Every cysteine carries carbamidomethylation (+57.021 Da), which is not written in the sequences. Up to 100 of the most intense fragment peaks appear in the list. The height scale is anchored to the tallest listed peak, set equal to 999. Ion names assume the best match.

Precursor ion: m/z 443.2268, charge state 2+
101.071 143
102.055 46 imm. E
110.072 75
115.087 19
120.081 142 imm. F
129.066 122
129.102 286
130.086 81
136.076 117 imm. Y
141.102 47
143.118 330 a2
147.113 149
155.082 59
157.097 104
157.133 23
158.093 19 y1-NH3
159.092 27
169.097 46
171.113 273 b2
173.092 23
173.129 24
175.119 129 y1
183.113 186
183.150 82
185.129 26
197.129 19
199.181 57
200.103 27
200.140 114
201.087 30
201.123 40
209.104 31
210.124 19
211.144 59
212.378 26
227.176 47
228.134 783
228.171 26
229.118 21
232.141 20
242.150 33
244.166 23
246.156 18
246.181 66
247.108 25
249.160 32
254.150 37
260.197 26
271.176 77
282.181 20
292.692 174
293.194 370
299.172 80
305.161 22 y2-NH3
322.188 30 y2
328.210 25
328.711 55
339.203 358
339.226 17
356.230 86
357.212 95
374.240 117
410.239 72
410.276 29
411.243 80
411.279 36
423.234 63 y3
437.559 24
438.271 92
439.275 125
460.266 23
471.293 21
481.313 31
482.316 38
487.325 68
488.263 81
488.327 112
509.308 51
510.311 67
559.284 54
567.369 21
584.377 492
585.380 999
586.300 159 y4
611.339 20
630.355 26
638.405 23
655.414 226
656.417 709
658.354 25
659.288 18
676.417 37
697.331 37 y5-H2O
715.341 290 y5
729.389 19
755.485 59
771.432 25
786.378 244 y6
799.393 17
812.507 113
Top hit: VAEYTFR (near certain)
Modified residues: none
Theoretical neutral mass: 884.4392 Da
Precursor mass error: -0.2 ppm
Intensity explained: 18%
Bond coverage: 6 of 6
Protein: N-acylglucosamine 2-epimerase (Renbp, P82343)
Position in protein: 342-348
Residues whose order the peaks leave open: none
Further peaks fit a co-eluting peptide: AGVAPLQVK (2+), giving 129.066 is b2; 147.113 is y1; 228.134 is b3; 246.181 is y2; 299.172 is b4; 374.240 is y3; 487.325 is y4; 509.308 is b6; 584.377 is y5; 655.414 is y6

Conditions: In terms of species, the sample is from Mus musculus. Sample details: strain: T. gondii ME49 expressing GFP and luciferase; material: bone marrow-derived dendritic cells; treatment: Toxoplasma gondii infection; time: 2 h post-infection. Proteins were cut into peptides with trypsin. The fragmentation method was HCD, and the measurements were made on Q Exactive HF.